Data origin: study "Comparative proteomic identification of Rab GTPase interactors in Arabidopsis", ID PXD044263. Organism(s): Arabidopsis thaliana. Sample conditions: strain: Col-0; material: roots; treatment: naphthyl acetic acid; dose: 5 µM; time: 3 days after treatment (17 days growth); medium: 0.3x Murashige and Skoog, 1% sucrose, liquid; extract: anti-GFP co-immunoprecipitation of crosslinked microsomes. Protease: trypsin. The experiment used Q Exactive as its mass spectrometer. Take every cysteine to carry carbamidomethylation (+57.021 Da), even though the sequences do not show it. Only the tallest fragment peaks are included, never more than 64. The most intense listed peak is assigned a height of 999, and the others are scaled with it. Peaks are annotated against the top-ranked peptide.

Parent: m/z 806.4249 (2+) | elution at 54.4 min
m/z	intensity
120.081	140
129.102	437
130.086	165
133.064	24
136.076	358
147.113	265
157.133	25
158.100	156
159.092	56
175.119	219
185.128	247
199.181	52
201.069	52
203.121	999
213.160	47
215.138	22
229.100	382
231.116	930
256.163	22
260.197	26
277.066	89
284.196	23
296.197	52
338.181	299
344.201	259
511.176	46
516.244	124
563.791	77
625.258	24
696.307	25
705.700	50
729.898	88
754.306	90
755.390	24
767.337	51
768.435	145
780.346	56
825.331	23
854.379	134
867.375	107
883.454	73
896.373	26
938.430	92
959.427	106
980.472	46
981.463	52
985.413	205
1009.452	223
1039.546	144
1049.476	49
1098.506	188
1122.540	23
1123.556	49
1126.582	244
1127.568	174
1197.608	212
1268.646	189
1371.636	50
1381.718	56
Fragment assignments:
y1+ +K 147.11
y2+ +L 260.20
y6+ 768.44
y7+ +D 883.45
y9+ +GV 1039.55
y10+ +S 1126.58
y10++ 563.79
y11+ +A 1197.61
y12+ +A 1268.65
y13+ +L 1381.72
b2+ +MV 231.12
b3+ +L 344.20
y1-H2O+ 129.10
y1-NH3+ 130.09
a2+ 203.12
int. LA-CO 157.13
int. LA 185.13
int. VL 213.16
int. VLA 284.20
int. DHEE 511.18
Best candidate: MVLAASGVDHEELLK (prob. 99%)
Calculated monoisotopic mass: 1610.8338 Da
Precursor mass error: +0.9 ppm
Share of listed intensity explained: 54%
Bond coverage: 9 of 14
Observed mass: 1610.835 Da
Order not shown by the fragments: M1-V2, G7-V8, H10-L13